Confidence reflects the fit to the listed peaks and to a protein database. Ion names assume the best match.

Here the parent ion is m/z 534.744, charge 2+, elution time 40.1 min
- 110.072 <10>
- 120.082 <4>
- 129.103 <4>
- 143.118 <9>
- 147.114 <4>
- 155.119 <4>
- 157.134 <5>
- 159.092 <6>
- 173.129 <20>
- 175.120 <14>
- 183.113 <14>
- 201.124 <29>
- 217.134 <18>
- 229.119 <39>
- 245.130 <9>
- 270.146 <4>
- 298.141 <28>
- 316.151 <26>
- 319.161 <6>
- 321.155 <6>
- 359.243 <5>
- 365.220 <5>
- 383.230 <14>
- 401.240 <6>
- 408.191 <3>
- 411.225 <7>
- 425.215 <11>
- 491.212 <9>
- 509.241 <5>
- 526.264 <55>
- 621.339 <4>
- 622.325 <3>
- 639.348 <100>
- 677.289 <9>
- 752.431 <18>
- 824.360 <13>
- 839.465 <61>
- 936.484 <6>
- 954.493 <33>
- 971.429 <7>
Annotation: a2 = 217.13, y7 = 824.36, y5 = 491.21, b2 = 245.13, y6 = 677.29, y8 = 971.43, y3 = 319.16, W immonium = 159.09, y1 = 147.11, F immonium = 120.08, y1-H2O = 129.10
Call: PFFWGDGDK (fairly high)
Molecular formula: C52H65N11O14 | Share of listed intensity explained: 14% | Backbone bonds with an ion: 6 of 8 | Source protein: Cytochrome c oxidase subunit 13, mitochondrial (COX13, P32799) | Location: 105-113 | Species: Saccharomyces cerevisiae | Order taken from the database: G5-D6, G7-D8

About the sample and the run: This sample is of Saccharomyces cerevisiae origin. Sample conditions: material: mitochondria; genotype: wild type; method: Orbitrap Exploris 480, DDA positive mode. The digest was prepared with trypsin. Peptide fragmentation: HCD.